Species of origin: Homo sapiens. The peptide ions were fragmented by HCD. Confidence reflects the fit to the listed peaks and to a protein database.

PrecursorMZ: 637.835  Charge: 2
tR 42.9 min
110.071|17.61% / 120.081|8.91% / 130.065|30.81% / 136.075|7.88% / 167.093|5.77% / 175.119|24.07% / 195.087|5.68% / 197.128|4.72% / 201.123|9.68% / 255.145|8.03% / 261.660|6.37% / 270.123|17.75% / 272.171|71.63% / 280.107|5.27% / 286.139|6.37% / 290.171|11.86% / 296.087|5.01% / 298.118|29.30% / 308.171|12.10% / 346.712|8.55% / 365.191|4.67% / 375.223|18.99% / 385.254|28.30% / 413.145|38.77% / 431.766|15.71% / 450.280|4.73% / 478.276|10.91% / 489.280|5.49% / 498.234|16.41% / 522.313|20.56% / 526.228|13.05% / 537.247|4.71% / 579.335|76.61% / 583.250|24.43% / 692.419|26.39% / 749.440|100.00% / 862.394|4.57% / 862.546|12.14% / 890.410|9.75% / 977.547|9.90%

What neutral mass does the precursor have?
Evaluating 2 × (m/z − 1.00728) gives 1273.655 Da.

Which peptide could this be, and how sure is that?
{"[Gln->pyro-Glu]-QWDLGLGHLPR": 0.99}

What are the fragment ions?
175.119 -> y(1); 272.171 -> y(2); 385.254 -> y(3); 522.313 -> y(4); 579.335 -> y(5); 290.171 -> y(5)^2; 692.419 -> y(6); 346.712 -> y(6)^2; 749.440 -> y(7); 375.223 -> y(7)^2; 431.766 -> y(8)^2; 977.547 -> y(9); 489.280 -> y(9)^2; 298.118 -> b(2); 413.145 -> b(3); 526.228 -> b(4); 583.250 -> b(5); 890.410 -> b(8); 255.145 -> y(2)-NH3; 280.107 -> b(2)-H2O; 270.123 -> a(2); 498.234 -> a(4); 167.093 -> GH-CO internal; 195.087 -> GH internal; 286.139 -> DLG internal; 308.171 -> LGH internal; 365.191 -> GLGH internal; 110.071 -> imm H

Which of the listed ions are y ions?
y1, y2, y3, y4, y5, y6, y7, y8 and y9.

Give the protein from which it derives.
RRP12-like protein (RRP12, Q5JTH9), residues 405 to 415.